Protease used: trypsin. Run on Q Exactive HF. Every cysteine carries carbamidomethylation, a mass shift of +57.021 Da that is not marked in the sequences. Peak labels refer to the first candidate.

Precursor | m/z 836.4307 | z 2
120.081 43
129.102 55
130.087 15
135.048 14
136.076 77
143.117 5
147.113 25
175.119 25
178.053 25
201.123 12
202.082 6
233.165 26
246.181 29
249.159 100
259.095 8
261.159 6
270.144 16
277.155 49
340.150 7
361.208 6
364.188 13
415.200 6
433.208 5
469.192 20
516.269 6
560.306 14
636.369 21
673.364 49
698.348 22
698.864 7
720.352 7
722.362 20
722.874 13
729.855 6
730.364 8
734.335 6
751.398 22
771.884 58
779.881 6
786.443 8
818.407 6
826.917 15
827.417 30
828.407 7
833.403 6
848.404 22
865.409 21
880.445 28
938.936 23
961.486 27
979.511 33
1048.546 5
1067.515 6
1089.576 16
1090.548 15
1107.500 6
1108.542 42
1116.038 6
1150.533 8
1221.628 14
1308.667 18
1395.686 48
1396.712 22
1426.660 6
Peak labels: {"249.16": "a2", "136.08": "imm. Y", "129.10": "y1-H2O", "277.16": "b2", "1395.69": "y12", "120.08": "imm. F", "1108.54": "y9", "979.51": "y8", "827.42": "p-H2O^2+", "246.18": "y2", "880.45": "y7", "961.49": "y8-H2O", "147.11": "y1", "698.35": "y12^2+", "751.40": "y6", "636.37": "y5", "1308.67": "y11", "130.09": "y1-NH3", "1090.55": "y9-H2O", "1221.63": "y10", "364.19": "b3", "201.12": "int LS", "1426.66": "b12", "361.21": "y3", "433.21": "b4-H2O"}
Proposed sequence: YLSSLEVEDFKDVK
Probability correct: 99%
Formula: C76H118N16O26
Precursor error: +3.9 ppm
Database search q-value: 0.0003
Observed mass: 1670.847 Da
Residues whose order the peaks leave open: Y1-L2, F10-K11